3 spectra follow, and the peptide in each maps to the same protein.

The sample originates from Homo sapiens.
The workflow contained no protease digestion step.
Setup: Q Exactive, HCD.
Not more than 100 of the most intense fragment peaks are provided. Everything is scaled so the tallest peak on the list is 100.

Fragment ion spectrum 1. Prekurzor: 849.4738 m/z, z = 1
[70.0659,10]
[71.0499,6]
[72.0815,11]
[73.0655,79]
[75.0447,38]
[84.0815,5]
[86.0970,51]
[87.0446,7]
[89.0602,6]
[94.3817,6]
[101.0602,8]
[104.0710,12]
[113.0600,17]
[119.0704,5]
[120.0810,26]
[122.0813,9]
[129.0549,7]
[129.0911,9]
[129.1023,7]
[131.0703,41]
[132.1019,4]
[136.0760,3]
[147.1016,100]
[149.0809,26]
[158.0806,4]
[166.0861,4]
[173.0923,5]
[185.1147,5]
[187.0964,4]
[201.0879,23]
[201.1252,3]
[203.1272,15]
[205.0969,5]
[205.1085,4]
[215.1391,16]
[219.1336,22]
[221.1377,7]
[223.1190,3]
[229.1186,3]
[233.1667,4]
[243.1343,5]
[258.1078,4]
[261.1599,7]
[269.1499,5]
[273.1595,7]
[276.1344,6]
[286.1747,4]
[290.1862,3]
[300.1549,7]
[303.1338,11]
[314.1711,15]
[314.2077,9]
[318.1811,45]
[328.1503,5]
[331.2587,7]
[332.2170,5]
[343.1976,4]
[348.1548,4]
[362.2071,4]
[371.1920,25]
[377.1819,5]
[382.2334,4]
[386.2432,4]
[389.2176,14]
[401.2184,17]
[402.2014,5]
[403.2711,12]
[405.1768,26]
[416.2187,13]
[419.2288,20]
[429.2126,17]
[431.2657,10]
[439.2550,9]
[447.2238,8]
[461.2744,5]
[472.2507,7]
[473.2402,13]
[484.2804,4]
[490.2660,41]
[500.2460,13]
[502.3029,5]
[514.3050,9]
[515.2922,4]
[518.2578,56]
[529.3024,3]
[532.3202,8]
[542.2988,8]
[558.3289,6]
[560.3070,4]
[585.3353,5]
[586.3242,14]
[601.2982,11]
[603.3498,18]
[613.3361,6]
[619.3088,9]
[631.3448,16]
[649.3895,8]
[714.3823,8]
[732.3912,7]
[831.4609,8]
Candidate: AEIGFLTV (99%)
Fragment annotation: 518.2578 [b5], 86.0970 [immonium L/I], 318.1811 [internal-IGF], 490.2660 [a5], 120.0810 [immonium F], 371.1920 [b4], 201.0879 [b2], 219.1336 [y2], 419.2288 [internal-GFLT], 603.3498 [a6], 631.3448 [b6], 314.1711 [b3], 500.2460 [b5-H2O], 72.0815 [immonium V], 431.2657 [internal-IGFL], 314.2077 [y3-H2O], 447.2238 [internal-EIGF], 831.4609 [prec-H2O], 649.3895 [y6], 714.3823 [b7-H2O], 732.3912 [b7], 300.1549 [internal-EIG], 613.3361 [b6-H2O], 173.0923 [a2], 461.2744 [y4-H2O], 332.2170 [y3], 362.2071 [internal-FLT], 343.1976 [a4], 286.1747 [a3], 201.1252 [y2-H2O]

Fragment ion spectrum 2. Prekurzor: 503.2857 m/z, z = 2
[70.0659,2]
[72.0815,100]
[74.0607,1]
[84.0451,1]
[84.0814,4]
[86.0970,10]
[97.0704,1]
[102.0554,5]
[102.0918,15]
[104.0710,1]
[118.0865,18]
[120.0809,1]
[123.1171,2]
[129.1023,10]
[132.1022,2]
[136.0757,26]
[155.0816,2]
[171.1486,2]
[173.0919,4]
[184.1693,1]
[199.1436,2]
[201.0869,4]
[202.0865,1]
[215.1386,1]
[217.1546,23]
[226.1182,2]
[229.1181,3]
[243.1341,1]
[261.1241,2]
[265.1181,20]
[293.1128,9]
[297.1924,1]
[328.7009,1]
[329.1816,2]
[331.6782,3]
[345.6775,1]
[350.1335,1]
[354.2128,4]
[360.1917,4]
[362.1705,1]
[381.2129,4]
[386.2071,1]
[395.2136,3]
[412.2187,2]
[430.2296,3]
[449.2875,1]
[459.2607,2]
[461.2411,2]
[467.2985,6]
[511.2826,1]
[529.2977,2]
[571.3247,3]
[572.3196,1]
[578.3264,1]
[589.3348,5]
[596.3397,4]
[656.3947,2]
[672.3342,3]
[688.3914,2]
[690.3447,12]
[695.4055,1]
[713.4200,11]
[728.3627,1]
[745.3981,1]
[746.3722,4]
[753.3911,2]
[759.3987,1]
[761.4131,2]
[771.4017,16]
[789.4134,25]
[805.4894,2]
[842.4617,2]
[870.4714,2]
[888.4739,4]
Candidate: AEKTPYVVV (99%)
Fragment annotation: 72.0815 [immonium V], 136.0757 [immonium Y], 789.4134 [b7], 217.1546 [y2], 118.0865 [y1], 771.4017 [b7-H2O], 690.3447 [b6], 102.0554 [immonium E], 173.0919 [a2], 888.4739 [b8], 201.0869 [b2], 360.1917 [internal-PYV], 84.0814 [immonium K-NH3], 672.3342 [b6-H2O], 430.2296 [b4], 395.2136 [b7 2+], 70.0659 [immonium P], 870.4714 [b8-H2O], 261.1241 [internal-PY], 199.1436 [y2-H2O], 805.4894 [y7], 461.2411 [internal-TPYV], 329.1816 [b3], 459.2607 [internal-PYVV], 412.2187 [b4-H2O], 345.6775 [b6 2+], 362.1705 [internal-TPY], 386.2071 [b7-H2O 2+], 74.0607 [immonium T], 84.0451 [immonium E-H2O]
Probably co-isolated: YEGPAKIEV [z=2] - 293.1128 [b2], 350.1335 [b3], 656.3947 [y6], 713.4200 [y7], 759.3987 [b7], 842.4617 [y8]

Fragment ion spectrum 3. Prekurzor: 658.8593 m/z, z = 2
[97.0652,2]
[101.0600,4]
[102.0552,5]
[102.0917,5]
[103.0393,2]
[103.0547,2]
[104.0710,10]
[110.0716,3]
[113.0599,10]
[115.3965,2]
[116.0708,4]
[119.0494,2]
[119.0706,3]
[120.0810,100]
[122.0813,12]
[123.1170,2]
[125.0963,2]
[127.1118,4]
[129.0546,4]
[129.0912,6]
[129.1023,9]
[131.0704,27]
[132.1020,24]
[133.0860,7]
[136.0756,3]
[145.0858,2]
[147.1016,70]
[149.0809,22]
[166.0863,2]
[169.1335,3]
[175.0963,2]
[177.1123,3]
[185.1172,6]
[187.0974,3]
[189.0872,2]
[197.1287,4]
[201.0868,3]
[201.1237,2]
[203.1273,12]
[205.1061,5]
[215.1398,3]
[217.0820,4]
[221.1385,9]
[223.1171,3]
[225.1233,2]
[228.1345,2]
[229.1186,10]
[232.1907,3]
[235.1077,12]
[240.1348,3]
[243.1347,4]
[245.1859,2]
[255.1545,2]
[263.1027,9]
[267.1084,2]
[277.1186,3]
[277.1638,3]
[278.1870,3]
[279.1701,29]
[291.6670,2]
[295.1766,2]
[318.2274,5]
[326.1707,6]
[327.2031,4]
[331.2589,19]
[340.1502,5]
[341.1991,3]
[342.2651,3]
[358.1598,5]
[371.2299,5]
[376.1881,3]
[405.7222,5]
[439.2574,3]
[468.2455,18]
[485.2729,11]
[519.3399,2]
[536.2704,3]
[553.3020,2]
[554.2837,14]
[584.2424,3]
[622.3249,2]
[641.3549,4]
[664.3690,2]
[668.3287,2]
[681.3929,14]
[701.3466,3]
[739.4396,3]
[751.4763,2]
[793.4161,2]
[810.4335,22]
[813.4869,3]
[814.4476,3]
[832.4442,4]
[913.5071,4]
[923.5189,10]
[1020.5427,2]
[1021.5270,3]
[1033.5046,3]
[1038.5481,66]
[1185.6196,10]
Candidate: KELNPVELDFL (99%)
Fragment annotation: 120.0810 [immonium F], 1038.5481 [b9], 279.1701 [y2], 132.1020 [y1], 810.4335 [b7], 468.2455 [b4-NH3], 681.3929 [b6], 554.2837 [internal-PVELD], 235.1077 [internal-DF-CO], 485.2729 [b4], 1185.6196 [b10], 923.5189 [b8], 229.1186 [internal-VE], 263.1027 [internal-DF], 326.1707 [internal-PVE], 102.0552 [immonium E], 371.2299 [b3], 340.1502 [internal-ELD-H2O], 358.1598 [internal-ELD], 405.7222 [b7 2+], 243.1347 [internal-EL], 197.1287 [internal-PV], 832.4442 [y7], 376.1881 [y3-H2O], 439.2574 [internal-PVEL], 215.1398 [internal-EL-CO], 701.3466 [internal-PVELDF], 341.1991 [b6 2+], 1021.5270 [b9-NH3], 169.1335 [internal-PV-CO], 240.1348 [b2-H2O], 225.1233 [internal-EL-H2O], 1020.5427 [b9-H2O], 291.6670 [b5 2+], 664.3690 [b6-NH3], 201.1237 [internal-VE-CO], 793.4161 [b7-NH3], 228.1345 [internal-LN]

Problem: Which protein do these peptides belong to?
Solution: Dynein axonemal heavy chain 17 (DNAH17, Q9UFH2).